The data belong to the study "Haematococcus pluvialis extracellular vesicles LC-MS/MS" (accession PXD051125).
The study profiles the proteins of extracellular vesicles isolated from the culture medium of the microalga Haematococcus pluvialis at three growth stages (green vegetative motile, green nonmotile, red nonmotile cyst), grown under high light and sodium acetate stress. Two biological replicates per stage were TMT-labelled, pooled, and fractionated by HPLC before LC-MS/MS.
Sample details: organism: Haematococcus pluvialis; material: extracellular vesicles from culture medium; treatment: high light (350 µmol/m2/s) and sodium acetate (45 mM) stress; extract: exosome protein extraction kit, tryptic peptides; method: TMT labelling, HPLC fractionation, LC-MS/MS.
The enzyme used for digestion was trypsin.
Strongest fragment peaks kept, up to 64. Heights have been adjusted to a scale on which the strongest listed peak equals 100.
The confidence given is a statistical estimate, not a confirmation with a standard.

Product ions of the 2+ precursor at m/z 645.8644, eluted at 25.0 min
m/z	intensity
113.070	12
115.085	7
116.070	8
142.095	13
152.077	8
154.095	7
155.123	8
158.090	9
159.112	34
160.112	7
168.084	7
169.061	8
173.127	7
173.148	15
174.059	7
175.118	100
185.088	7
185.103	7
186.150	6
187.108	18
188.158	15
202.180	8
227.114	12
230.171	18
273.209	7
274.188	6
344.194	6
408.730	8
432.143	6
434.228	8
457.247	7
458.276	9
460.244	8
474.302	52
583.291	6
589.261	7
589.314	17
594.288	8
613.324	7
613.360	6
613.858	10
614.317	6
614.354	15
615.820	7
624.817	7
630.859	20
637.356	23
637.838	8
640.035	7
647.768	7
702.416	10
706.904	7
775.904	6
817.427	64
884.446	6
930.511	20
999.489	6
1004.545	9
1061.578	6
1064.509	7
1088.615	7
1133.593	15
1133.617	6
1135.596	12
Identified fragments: 175.118 [y1 +R]; 274.188 [y2 +V]; 474.302 [y4 +LS]; 702.416 [y6 +ID]; 1004.545 [y9 +SSQ]; 589.314 [b4]; 817.427 [b6 +ID]; 930.511 [b7 +L]; 158.090 [y1-NH3]; 344.194 [y3-NH3]; 637.356 [prec-NH3++]; 230.171 [intact tag]
Hits:
1. [TMT6plex]-GSSQIDLSVR, 99%
Chemical formula: C51[13C]4H96N15[15N]O19 | Precursor error: +0.0 ppm | Matched intensity: 41% | Backbone bonds with an ion: 6 of 9 | Termini: one end was not made by the enzyme